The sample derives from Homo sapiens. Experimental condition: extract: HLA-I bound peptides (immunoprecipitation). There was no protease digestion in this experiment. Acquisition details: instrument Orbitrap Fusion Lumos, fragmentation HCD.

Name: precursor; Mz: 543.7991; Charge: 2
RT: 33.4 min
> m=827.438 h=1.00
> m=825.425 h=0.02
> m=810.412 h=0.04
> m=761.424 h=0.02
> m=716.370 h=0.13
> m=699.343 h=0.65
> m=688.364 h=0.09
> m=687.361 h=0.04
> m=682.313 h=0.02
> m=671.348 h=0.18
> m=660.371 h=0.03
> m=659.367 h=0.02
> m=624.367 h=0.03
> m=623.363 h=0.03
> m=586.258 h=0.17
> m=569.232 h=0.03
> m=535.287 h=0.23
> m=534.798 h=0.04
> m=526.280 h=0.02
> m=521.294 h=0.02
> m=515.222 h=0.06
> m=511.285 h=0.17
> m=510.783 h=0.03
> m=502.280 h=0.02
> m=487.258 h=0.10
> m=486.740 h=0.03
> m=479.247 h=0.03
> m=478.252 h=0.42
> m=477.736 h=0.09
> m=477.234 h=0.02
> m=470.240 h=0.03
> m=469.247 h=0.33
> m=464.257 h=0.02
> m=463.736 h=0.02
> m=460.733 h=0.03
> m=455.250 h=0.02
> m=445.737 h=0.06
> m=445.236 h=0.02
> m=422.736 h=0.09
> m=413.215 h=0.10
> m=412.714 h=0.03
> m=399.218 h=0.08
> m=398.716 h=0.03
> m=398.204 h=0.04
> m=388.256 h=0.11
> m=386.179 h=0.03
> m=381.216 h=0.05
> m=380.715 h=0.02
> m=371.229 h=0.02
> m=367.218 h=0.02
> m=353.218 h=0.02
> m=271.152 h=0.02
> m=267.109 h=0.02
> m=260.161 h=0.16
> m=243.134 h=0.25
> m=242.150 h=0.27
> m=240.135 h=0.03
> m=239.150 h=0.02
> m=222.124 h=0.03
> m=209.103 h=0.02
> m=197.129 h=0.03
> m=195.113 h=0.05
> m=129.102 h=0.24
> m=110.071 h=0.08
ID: NRDEAIKQL
Conf.: almost certain
Also possible: none found
PTMs: none; Chemical formula: C45H79N15O16; Monoisotopic mass: 1085.5829 Da; Mass error: +0.7 ppm; Bond coverage: 7 of 8; Protein: Myosin-9 (MYH9, P35579); Neutral mass: 1085.584 Da
Fragment matches: 827.44: b7, 699.34: b6, 478.25: b8^2+, 469.25: b8-H2O^2+, 242.15: y2-H2O, 243.13: y2-NH3, 535.29: prec-NH3^2+, 671.35: a6, 586.26: b5, 260.16: y2, 388.26: y3, 515.22: b4, 810.41: b7-NH3, 534.80: prec-H2O^2+, 386.18: b3, 569.23: b5-NH3, 682.31: b6-NH3, 271.15: b2, 371.23: y3-NH3